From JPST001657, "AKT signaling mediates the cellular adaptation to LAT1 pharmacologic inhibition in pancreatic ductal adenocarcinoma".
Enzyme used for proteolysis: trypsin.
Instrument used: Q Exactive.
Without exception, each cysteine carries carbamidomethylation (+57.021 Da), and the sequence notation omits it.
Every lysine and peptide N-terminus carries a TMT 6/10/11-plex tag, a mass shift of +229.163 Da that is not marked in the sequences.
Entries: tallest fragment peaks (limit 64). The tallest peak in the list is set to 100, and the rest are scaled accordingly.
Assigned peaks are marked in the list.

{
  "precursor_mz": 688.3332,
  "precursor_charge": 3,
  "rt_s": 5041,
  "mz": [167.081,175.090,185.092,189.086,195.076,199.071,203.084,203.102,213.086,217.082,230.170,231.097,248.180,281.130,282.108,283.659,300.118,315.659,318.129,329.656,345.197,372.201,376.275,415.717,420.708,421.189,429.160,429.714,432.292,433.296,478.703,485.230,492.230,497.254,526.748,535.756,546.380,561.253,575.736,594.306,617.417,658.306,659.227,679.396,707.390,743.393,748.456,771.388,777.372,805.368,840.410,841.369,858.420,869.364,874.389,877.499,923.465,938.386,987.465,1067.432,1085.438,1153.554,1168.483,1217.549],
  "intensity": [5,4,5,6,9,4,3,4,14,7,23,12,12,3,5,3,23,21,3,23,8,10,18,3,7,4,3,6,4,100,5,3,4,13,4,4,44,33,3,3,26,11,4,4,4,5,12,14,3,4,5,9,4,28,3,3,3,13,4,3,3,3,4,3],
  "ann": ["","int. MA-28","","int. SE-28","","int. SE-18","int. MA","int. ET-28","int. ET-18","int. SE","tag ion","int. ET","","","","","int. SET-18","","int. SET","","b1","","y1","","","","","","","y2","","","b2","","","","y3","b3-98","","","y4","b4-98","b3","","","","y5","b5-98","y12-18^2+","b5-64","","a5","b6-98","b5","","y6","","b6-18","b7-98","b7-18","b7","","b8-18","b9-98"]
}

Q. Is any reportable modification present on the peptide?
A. Yes. Present: oxidation on M2 and phosphorylation on S3.

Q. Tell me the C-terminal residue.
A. The residue is lysine (K).

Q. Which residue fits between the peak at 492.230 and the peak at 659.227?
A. The separation is 166.997, consistent with serine (S) with phosphorylation at residue mass 166.998.

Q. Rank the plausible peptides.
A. DM[Oxidation]S[Phospho]PLSETEMALGK (99%)